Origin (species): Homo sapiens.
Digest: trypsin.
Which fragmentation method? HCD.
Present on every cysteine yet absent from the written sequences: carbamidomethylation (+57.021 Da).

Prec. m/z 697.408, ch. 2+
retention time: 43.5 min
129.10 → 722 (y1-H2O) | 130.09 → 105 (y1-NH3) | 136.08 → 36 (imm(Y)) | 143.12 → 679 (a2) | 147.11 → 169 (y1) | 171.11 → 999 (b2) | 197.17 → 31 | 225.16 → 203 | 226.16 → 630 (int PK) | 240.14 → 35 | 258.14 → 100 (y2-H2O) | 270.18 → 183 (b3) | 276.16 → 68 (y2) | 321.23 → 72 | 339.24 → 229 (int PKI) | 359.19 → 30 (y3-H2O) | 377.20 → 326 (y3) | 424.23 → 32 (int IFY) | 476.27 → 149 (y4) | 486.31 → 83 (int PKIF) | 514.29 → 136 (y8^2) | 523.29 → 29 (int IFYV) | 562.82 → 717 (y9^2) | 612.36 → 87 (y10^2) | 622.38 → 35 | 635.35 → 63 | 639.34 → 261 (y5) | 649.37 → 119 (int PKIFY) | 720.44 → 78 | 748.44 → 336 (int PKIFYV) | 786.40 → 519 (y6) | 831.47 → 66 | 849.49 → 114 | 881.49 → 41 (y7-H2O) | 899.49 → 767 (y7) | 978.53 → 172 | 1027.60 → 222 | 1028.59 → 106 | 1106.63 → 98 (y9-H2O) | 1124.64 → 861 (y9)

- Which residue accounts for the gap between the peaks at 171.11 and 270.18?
  The peaks are 99.07 apart, matching valine (V) with residue mass 99.07.

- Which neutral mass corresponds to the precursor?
  Using (m/z − 1.00728) × 2, the mass is 1392.801 Da.

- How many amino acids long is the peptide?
  12 residues.

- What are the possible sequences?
  AVVPKIFYVTEK (confidence 0.99)

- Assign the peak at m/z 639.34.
  mz=639.34; ion=y5; description=the last 5 residues (YVTEK), charge 1+

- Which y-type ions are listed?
  y1, y2, y3, y4, y5, y6, y7, y8, y9 and y10.